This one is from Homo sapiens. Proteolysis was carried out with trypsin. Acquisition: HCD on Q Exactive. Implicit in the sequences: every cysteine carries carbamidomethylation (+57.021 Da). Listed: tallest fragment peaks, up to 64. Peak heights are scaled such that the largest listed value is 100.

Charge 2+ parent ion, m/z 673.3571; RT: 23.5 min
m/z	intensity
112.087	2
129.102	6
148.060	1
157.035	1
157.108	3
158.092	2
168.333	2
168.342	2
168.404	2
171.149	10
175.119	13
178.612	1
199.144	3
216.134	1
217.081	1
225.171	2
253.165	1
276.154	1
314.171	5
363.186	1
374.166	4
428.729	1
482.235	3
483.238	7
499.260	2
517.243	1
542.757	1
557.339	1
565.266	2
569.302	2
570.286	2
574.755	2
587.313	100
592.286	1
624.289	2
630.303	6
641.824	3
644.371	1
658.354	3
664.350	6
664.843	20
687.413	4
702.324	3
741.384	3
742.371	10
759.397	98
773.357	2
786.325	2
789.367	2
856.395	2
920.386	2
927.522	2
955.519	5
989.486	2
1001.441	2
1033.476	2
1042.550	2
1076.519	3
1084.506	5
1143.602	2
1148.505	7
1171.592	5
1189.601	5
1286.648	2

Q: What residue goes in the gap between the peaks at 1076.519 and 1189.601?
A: gap=113.082; residue=leucine or isoleucine (L/I); residue mass=113.084

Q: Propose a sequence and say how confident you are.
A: RLSSLSDPVSER
ID confidence: secure

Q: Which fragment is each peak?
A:
| m/z | ion |
|---|---|
| 112.087 | immonium R-17 |
| 157.108 | y1-18 |
| 158.092 | y1-17 |
| 175.119 | y1 |
| 217.081 | internal SE |
| 253.165 | b2-17 |
| 374.166 | y3-17 |
| 428.729 | b8(2+) |
| 557.339 | b5 |
| 569.302 | y5-18 |
| 570.286 | y5-17 |
| 587.313 | y5 |
| 644.371 | b6 |
| 664.350 | precursor-18(2+) |
| 664.843 | precursor-17(2+) |
| 741.384 | b7-18 |
| 742.371 | b7-17 |
| 759.397 | b7 |
| 789.367 | y7 |
| 927.522 | a9 |
| 955.519 | b9 |
| 989.486 | y9 |
| 1042.550 | b10 |
| 1076.519 | y10 |
| 1143.602 | a11 |
| 1171.592 | b11 |
| 1189.601 | y11 |
Further peaks fit a co-eluting peptide: VVDLM[Oxidation]AHMASKE, 2+, precursor 673.82. Ions: y1 148.060, b2 199.144, y2 276.154, b3 314.171, y3 363.186, y5 565.266, y6 702.324, y7 773.357, y9 1033.476, y10 1148.505